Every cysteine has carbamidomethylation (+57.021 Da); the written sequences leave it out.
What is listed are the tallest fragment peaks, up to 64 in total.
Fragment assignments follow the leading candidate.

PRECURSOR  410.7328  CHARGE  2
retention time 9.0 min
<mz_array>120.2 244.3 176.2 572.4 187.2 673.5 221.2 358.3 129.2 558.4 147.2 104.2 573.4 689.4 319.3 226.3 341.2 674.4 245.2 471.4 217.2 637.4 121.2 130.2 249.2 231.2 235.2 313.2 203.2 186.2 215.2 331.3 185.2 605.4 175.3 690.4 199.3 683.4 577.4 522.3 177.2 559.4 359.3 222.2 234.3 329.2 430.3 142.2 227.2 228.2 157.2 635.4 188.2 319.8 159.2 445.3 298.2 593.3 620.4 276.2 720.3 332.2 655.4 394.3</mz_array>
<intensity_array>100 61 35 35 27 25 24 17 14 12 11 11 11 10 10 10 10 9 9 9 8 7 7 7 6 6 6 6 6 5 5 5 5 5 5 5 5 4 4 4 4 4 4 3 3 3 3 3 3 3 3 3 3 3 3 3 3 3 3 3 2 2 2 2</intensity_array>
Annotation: 147.2 is y1 +K, 244.3 is y2 +P, 358.3 is y3 +N, 471.4 is y4 +L, 572.4 is y5 +T, 673.5 is y6 +T, 249.2 is b2 +FT, 577.4 is b5 +TLN, 129.2 is y1-H2O, 226.3 is y2-H2O, 341.2 is y3-NH3, 655.4 is y6-H2O, 231.2 is b2-H2O, 445.3 is b4-H2O, 221.2 is a2, 359.3 is y3 M+1, 573.4 is y5 M+1
Best match: FTTLNPK
Confidence in the match: 99%
PTMs: none
Chemical formula: C38H61N9O11
Theoretical neutral mass: 819.4491 Da
Backbone bonds with an ion: 6 of 6
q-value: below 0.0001
Precursor neutral mass: 819.451 Da

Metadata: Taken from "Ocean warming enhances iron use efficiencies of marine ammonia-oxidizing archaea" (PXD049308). Biological source: Nitrosopumilus maritimus SCM1. Mid-exponential cells; proteins extracted by modified bead-beating method, trypsin digested; LC-MS/MS on Dionex nanoLC coupled to Thermo Orbitrap Fusion. The sample: strain: SCM1; material: whole cells; medium: trace metal clean medium with 1 mM ammonia. enzyme=trypsin. The mass spectrometer used for acquisition was Orbitrap Fusion. Expect fragment mass errors of up to 0.5 m/z.